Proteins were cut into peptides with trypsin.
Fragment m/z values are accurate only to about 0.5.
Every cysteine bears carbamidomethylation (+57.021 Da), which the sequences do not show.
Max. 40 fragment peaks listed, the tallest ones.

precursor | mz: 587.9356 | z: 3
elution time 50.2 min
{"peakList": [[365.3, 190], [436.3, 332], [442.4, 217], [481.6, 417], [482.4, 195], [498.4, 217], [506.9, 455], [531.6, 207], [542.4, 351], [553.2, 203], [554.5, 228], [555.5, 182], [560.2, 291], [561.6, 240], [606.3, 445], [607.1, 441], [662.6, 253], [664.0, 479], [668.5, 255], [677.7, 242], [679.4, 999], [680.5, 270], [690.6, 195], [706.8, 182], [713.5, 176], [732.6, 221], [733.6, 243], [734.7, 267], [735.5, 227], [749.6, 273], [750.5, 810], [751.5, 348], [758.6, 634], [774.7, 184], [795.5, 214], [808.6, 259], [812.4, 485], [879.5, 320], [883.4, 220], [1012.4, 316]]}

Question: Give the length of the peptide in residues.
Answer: It contains 16 residues.

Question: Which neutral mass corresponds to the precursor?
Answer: Neutral mass: 1760.785 Da; formula: (m/z − 1.00728) × 3.

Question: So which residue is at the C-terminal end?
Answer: K = lysine.

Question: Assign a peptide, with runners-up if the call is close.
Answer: VFFCNSGAEANEAAFK - 99%

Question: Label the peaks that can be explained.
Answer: y3 at 365.3, y4 at 436.3, y6 at 679.4, y7 at 750.5, y8 at 879.5, y14(2+) at 758.6, b4 at 554.5, b5 at 668.5, b7 at 812.4, b8 at 883.4, b8(2+) at 442.4, b9 at 1012.4, b9(2+) at 506.9, b10(2+) at 542.4, b12(2+) at 664.0, b14(2+) at 734.7, b15(2+) at 808.6, y14-H2O(2+) at 749.6, b13-H2O(2+) at 690.6, y6 M+1 at 680.5, y7 M+1 at 751.5

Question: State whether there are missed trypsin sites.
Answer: Count: 0.